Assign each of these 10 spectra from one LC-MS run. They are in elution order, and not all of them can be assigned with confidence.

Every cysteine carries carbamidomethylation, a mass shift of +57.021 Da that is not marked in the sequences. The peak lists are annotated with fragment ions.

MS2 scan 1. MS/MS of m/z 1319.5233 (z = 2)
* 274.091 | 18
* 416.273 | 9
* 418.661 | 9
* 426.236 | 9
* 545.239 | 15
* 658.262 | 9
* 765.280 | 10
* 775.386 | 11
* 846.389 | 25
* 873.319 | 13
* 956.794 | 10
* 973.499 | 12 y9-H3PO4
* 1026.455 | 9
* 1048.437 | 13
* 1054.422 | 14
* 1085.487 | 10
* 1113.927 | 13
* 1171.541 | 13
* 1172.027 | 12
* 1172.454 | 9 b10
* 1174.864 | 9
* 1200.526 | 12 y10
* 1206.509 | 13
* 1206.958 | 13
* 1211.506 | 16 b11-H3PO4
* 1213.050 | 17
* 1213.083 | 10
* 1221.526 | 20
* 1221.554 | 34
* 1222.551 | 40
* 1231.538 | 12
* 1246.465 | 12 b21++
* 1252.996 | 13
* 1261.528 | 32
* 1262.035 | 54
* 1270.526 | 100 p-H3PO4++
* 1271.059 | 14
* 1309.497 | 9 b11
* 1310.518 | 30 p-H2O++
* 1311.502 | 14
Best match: ETS(+79.97)VSKEDTDHEEKASNEDVT(+79.97)K [unlikely] or ETS(+79.97)VSKEDTDHEEKAS(+79.97)NEDVTK [unlikely] or ET(+79.97)SVSKEDTDHEEKASNEDVT(+79.97)K [unlikely] or ETSVS(+79.97)KEDTDHEEKASNEDVT(+79.97)K [unlikely]

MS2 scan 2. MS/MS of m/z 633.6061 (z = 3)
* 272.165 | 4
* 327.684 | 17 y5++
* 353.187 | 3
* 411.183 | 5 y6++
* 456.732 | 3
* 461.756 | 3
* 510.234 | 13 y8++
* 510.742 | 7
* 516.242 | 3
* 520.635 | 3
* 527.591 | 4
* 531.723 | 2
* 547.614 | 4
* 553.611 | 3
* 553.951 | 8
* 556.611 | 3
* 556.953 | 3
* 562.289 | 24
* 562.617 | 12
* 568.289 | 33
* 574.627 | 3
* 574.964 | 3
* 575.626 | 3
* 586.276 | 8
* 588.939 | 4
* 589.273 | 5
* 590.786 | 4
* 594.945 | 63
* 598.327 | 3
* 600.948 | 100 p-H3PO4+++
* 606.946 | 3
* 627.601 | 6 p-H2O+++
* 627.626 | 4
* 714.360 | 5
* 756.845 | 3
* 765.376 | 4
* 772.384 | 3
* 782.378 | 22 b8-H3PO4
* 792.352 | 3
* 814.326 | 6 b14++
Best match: RPAEATSS(+79.97)PTS(+79.97)PERPR [likely] or RPAEATS(+79.97)SPTS(+79.97)PERPR [unlikely] or RPAEAT(+79.97)SSPTS(+79.97)PERPR [unlikely]

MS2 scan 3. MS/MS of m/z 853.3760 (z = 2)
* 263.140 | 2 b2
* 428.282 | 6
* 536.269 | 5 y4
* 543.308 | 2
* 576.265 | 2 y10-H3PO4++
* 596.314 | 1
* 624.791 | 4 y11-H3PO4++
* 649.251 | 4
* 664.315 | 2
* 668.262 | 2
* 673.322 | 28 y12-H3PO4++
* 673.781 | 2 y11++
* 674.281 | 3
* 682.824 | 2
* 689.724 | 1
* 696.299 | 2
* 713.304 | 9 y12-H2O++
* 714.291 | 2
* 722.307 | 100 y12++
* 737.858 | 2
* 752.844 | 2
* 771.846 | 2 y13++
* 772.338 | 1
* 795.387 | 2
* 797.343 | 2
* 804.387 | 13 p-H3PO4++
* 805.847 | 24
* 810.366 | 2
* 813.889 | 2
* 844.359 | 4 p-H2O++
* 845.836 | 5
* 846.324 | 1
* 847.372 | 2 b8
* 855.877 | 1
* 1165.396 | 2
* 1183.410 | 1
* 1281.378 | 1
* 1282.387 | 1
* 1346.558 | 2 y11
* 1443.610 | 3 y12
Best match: YVPPSSTDRS(+79.97)PYEK [likely] or YVPPS(+79.97)STDRSPYEK [unlikely]

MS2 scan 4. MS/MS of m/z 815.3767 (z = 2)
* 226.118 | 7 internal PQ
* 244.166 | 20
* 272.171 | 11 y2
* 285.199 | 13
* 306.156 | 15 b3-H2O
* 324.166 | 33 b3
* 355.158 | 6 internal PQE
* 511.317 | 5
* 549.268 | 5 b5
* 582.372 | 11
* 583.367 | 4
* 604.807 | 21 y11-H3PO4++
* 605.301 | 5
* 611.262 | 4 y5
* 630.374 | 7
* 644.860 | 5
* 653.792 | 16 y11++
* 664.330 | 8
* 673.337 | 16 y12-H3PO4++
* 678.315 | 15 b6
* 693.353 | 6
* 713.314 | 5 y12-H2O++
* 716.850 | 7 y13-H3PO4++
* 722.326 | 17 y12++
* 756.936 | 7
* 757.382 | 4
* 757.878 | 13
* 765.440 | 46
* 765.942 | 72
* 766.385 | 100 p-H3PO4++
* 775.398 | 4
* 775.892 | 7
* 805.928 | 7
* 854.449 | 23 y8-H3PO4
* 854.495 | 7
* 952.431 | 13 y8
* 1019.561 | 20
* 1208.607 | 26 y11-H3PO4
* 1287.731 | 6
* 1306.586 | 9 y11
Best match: VSHPQEPMLTAS(+79.97)PR [probable] or VSHPQEPMLT(+79.97)ASPR [unlikely]
Monoisotopic mass: 1628.7382 Da; Explained intensity: 56%; Cleavages seen: 6 of 13; Residues whose order the peaks leave open: V1-S2, P4-Q5, P7-L9, T10-S12, P13-R14

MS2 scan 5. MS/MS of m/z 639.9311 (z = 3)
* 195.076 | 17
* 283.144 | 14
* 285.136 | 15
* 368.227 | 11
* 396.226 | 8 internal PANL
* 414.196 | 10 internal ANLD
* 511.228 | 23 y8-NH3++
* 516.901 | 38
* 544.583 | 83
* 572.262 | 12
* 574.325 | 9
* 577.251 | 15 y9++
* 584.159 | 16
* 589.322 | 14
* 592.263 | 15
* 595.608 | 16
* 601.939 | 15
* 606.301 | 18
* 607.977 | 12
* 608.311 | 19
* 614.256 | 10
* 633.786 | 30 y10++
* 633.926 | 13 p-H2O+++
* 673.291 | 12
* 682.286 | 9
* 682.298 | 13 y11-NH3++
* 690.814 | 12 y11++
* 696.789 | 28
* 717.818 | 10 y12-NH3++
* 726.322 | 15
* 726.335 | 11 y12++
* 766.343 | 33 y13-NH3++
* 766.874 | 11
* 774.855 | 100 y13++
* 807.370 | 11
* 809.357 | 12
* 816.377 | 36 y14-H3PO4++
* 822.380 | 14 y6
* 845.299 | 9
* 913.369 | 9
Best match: STT(+79.97)PANLDSESEHFFR [likely] or S(+79.97)TTPANLDSESEHFFR [unlikely]

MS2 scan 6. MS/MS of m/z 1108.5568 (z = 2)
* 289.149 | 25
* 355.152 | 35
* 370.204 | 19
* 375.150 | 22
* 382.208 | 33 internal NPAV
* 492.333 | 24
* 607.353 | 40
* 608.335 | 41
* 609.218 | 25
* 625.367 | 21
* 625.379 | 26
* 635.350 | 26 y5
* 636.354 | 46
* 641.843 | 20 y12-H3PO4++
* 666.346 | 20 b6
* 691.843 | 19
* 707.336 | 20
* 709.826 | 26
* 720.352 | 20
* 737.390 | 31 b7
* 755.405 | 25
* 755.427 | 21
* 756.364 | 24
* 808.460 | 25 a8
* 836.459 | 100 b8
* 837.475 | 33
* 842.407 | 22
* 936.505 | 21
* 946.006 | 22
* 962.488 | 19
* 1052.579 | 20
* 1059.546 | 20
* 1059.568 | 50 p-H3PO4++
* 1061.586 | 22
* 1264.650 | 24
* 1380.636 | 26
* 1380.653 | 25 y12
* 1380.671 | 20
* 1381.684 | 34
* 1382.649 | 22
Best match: TQKPNPAVPPPLSSS(+79.97)PLYSR [possible] or TQKPNPAVPPPLSS(+79.97)SPLYSR [unlikely] or TQKPNPAVPPPLS(+79.97)SSPLYSR [unlikely]

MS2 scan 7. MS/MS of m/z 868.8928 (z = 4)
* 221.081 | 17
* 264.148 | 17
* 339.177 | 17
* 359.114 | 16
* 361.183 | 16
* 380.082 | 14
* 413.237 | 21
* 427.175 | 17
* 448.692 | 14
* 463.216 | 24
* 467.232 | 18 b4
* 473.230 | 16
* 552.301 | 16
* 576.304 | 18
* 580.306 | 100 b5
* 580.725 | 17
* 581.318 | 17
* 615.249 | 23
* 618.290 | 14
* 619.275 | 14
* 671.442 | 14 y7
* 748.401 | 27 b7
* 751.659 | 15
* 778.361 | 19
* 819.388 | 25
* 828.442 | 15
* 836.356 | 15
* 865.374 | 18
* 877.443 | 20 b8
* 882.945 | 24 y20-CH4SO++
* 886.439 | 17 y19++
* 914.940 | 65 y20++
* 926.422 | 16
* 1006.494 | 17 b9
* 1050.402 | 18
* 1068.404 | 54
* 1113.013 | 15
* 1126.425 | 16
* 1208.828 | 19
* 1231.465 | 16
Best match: HTEVLPAEEENDS(+79.97)LGADGTHGAGAM(+15.99)ESAAGVLIK [possible] or HTEVLPAEEENDSLGADGTHGAGAM(+15.99)ES(+79.97)AAGVLIK [unlikely]

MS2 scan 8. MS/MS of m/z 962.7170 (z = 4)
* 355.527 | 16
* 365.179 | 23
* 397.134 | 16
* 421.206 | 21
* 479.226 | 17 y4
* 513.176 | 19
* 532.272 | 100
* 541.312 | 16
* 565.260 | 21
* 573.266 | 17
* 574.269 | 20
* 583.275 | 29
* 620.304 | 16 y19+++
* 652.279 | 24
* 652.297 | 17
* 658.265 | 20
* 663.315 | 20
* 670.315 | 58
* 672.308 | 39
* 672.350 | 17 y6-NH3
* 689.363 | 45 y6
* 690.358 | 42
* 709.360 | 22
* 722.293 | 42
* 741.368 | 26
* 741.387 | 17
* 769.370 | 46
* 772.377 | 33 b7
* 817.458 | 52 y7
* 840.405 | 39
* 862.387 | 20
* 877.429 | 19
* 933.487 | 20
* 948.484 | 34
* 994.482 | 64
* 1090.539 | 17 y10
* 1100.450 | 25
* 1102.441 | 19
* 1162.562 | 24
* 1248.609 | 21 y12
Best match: IFPPETSASVAAT(+79.97)PPPSTASAPAAVNSSASADKPLSNMK [unlikely] or IFPPETSASVAATPPPSTAS(+79.97)APAAVNSSASADKPLSNMK [unlikely] or IFPPETSAS(+79.97)VAATPPPSTASAPAAVNSSASADKPLSNMK [unlikely] or IFPPETSASVAATPPPS(+79.97)TASAPAAVNSSASADKPLSNMK [unlikely]

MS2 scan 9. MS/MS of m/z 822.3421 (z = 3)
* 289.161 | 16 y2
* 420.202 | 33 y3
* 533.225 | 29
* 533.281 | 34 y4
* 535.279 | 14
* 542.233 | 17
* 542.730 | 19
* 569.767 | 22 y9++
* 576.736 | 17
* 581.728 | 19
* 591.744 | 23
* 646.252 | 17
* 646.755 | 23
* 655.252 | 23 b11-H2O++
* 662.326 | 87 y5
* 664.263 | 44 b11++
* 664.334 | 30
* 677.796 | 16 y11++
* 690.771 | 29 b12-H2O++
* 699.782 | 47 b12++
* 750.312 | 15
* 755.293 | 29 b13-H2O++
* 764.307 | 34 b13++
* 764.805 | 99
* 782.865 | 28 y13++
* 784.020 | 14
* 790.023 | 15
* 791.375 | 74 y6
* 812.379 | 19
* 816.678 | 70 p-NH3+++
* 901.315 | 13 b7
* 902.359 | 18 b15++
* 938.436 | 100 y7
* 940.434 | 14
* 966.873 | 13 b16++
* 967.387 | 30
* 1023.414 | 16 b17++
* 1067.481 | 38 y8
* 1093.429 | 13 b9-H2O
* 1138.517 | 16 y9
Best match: EM(+15.99)DT(+79.97)ARTPLSEAEFEEIMNR [likely] or EM(+15.99)DTART(+79.97)PLSEAEFEEIMNR [unlikely]

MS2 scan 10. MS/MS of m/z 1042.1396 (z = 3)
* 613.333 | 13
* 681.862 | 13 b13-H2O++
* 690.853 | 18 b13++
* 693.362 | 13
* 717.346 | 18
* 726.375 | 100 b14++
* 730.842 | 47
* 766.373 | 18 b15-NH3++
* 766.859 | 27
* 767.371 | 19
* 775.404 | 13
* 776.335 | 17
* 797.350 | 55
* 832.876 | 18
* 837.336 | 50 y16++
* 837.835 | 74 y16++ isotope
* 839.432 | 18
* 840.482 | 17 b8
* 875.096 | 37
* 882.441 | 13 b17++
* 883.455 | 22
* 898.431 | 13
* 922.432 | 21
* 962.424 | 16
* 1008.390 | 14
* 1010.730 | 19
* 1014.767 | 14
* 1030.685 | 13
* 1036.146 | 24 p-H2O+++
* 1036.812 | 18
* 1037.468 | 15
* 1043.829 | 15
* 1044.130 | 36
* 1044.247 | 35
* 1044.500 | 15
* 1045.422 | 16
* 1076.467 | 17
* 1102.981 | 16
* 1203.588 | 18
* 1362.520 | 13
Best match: KPSLVSDLPWEGAAPQSPSFSGSEDSGS(+79.97)PK [unlikely] or KPSLVSDLPWEGAAPQSPSFS(+79.97)GSEDSGSPK [unlikely] or KPSLVSDLPWEGAAPQSPSFSGS(+79.97)EDSGSPK [unlikely] or KPSLVSDLPWEGAAPQSPSFSGSEDS(+79.97)GSPK [unlikely]

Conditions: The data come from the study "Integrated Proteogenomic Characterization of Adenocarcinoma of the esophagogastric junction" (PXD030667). Origin (species): Homo sapiens. The protease used was trypsin. Run on autoflex.